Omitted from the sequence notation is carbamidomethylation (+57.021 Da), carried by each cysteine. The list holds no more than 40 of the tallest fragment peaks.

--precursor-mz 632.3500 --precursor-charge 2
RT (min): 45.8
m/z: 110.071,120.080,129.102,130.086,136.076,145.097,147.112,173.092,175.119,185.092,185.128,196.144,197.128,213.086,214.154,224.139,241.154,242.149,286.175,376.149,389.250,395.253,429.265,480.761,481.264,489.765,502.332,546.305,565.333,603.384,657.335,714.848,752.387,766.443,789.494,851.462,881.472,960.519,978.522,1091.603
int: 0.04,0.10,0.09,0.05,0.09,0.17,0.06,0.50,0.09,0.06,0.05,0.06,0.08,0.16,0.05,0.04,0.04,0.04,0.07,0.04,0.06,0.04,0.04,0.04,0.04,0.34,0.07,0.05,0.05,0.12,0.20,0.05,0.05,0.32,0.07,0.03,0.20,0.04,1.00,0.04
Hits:
1) TALPDYTLTLR (confident)
Modified residues: none | Mass error: -1.3 ppm | Share of listed intensity explained: 75% | Cleavages seen: 8 of 10 | From protein: Neuroligin-3 (NLGN3, Q9NZ94) | Taxon: Homo sapiens | Precursor neutral mass: 1262.685 Da | Residues the ladder does not order: T1-A2, T9-L10
Peak annotations:
mz,ion
978.522,y8
173.092,b2
489.765,y8 2+
766.443,y6
881.472,y7
145.097,a2
213.086,PD internal
603.384,y5
136.076,imm Y
175.119,y1
502.332,y4
286.175,b3
389.250,y3
185.092,PD-CO internal
185.128,AL internal
546.305,y9 2+
1091.603,y9
481.264,y8-H2O 2+ isotope
480.761,y8-H2O 2+
960.519,y8-H2O
376.149,PDY internal

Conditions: In terms of species, the sample is from Homo sapiens. The data were collected using HCD fragmentation.